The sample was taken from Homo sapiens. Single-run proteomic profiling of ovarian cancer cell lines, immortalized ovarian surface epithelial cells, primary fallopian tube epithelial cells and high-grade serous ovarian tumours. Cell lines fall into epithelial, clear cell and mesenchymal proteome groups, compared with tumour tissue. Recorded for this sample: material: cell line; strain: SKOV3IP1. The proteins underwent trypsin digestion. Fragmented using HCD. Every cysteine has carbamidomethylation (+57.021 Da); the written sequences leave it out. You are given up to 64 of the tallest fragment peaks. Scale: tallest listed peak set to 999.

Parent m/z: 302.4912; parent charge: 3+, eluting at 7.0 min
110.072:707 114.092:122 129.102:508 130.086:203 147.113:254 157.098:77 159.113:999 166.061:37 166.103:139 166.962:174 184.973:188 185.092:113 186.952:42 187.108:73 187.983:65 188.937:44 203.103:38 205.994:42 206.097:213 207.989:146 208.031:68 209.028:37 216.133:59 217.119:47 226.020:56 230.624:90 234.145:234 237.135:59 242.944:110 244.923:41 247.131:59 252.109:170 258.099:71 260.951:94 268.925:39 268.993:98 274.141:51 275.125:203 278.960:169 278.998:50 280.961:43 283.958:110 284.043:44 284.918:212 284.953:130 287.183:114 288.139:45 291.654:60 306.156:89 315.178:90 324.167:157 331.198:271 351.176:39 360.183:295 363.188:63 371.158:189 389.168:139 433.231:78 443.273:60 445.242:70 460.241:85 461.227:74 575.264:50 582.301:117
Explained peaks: 147.113 is y1 +K; 234.145 is y2 +S; 331.198 is y3 +P; 166.103 is y3++; 445.242 is y4 +N; 582.301 is y5 +H; 291.654 is y5++; 360.183 is y6++ +H; 187.108 is b2 +SV; 324.167 is b3 +H; 461.227 is b4 +H; 575.264 is b5 +N; 288.139 is b5++; 129.102 is y1-H2O; 130.086 is y1-NH3; 216.133 is y2-H2O; 217.119 is y2-NH3; 157.098 is y3-H2O++; 351.176 is y6-H2O++; 306.156 is b3-H2O; 159.113 is a2; 433.231 is a4; 185.092 is internal PS; 237.135 is internal VH; 247.131 is internal HH-CO; 252.109 is internal HN; 275.125 is internal HH; 389.168 is internal HHN; 110.072 is immonium H
Candidate: SVHHNPSK
Confidence: 0.99
Share of listed intensity explained: 63% | Protein's organism: Homo sapiens | Measured neutral mass: 904.452 Da